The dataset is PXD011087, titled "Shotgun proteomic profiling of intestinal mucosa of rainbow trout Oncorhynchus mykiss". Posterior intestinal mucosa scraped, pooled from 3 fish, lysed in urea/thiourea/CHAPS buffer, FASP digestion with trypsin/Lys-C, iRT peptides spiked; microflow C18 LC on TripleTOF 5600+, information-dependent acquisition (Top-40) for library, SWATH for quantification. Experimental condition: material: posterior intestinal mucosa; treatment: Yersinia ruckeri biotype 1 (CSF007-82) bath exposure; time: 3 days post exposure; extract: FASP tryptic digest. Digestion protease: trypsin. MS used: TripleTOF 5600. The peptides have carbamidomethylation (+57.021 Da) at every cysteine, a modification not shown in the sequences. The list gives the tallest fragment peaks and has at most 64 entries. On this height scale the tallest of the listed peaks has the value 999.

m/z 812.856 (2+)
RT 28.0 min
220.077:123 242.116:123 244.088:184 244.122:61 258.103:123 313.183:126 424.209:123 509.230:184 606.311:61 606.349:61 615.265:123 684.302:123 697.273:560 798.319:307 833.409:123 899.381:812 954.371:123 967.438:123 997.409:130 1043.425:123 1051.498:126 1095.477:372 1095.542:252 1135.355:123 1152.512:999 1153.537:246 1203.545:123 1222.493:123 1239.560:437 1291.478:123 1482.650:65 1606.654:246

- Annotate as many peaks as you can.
  684.30 (y13++), 697.27 (y6+), 798.32 (y7+), 899.38 (y8+), 967.44 (b11-H2O+), 1095.48 (y10+), 1152.51 (y11+), 1203.55 (b13+), 1239.56 (y12+), 1482.65 (y14+)

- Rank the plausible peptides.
  AADQSGPVTTGMSCSR (0.99)

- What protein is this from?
  Zgc:158868 (zgc:158868, A0A060WUA4), residues 146 to 161.

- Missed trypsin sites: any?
  Missed sites: 0.